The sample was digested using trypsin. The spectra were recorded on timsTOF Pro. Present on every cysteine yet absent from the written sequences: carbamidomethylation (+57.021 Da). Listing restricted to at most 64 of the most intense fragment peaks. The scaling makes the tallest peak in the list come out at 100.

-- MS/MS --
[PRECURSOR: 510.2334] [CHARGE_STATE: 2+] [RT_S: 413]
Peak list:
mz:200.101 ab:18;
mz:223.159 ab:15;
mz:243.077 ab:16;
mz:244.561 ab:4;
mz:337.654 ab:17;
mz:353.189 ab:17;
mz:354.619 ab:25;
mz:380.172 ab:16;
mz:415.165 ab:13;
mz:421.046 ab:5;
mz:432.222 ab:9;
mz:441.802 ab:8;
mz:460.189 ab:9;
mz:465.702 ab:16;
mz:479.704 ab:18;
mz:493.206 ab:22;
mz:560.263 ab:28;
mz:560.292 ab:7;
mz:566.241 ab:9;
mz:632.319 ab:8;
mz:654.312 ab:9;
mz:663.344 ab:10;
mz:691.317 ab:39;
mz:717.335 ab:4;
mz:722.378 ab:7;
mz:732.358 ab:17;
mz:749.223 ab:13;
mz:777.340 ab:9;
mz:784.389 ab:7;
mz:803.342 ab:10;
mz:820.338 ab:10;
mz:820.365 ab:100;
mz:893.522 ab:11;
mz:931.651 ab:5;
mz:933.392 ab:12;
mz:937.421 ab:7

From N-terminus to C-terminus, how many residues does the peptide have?
The peptide is 9 residues long.

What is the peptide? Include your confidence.
AQEMQDAAR (98%)

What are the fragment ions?
mz,ion
200.101,b(2)
337.654,y(6)-NH3(2+)
432.222,y(4)
460.189,b(4)
465.702,y(8)-H2O(2+)
691.317,y(6)
803.342,y(7)-NH3
820.365,y(7)

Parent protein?
Kinesin (BruAb1_1029, Q57DA5), residues 243 to 251.